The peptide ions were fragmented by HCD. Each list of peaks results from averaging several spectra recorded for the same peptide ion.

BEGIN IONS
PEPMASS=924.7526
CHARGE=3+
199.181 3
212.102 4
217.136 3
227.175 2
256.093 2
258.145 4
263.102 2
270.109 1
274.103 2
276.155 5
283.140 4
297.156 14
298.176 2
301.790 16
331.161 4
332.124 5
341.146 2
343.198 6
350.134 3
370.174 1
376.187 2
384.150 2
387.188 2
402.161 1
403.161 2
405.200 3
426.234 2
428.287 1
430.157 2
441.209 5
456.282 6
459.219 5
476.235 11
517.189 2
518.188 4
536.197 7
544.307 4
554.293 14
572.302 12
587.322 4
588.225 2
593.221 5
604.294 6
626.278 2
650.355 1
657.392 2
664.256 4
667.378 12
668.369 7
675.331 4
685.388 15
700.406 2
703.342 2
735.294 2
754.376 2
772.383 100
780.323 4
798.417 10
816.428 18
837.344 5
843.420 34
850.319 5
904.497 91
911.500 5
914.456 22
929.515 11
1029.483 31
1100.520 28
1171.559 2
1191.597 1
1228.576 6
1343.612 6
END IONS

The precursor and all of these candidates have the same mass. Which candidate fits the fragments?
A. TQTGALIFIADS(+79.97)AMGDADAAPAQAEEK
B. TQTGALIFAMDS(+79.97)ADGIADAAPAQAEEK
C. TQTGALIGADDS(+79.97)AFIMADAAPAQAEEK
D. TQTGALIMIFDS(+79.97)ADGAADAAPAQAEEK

TQTGALIMIFDS(+79.97)ADGAADAAPAQAEEK, candidate D. In terms of matched b and y ions, the counts are 14 for A, 14 for B, 14 for C and 20 for D.

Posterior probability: 99%
Matched peaks: {"int. LI-CO": 199.181, "b2-H2O": 212.102, "int. LI": 227.175, "y2-H2O": 258.145, "int. FD": 263.102, "y2": 276.155, "int. PAQ": 297.156, "b3": 331.161, "int. TGAL": 343.198, "b4-H2O": 370.174, "int. IFD": 376.187, "y3-H2O": 387.188, "y3": 405.200, "b5-H2O": 441.209, "b5": 459.219, "y4": 476.235, "a6": 544.307, "b6-H2O": 554.293, "b6": 572.302, "y5": 604.294, "int. PAQAEE": 626.278, "a7": 657.392, "b7-H2O": 667.378, "y6": 675.331, "b7": 685.388, "y7-H2O": 754.376, "y7": 772.383, "b8-H2O": 798.417, "b8": 816.428, "y8": 843.420, "b9-H2O": 911.500, "y9": 914.456, "b9": 929.515, "y10": 1029.483, "y11": 1100.520, "y12": 1171.559, "b11": 1191.597, "y13": 1228.576, "y14": 1343.612}